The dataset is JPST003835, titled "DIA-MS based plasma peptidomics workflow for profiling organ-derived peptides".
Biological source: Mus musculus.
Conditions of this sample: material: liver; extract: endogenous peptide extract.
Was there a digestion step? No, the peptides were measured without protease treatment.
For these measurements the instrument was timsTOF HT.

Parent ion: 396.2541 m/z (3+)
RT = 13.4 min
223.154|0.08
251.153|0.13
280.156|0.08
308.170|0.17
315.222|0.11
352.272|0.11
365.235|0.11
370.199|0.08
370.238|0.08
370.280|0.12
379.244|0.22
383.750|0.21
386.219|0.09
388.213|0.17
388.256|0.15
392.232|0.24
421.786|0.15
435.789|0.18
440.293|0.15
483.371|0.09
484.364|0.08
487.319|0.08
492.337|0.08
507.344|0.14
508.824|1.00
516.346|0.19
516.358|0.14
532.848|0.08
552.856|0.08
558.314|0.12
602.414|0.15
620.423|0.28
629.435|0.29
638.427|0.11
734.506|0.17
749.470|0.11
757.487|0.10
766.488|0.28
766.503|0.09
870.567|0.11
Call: GIHLHLKKLQ
Probability correct: 99%
Modified residues: none
Molecular formula: C55H95N17O12
Calculated monoisotopic mass: 1185.7346 Da
Backbone bonds with an ion: 6 of 9
Measured neutral mass: 1185.740 Da
Identified fragments:
508.824 → y8++
629.435 → y5+
766.488 → y6+
379.244 → int. HLK
383.750 → y6++
516.346 → y4+
308.170 → b3+
440.293 → y7++
388.256 → y3+
507.344 → int. HLKK
370.280 → int. LKK
558.314 → b5+
749.470 → y6-NH3+
315.222 → y5++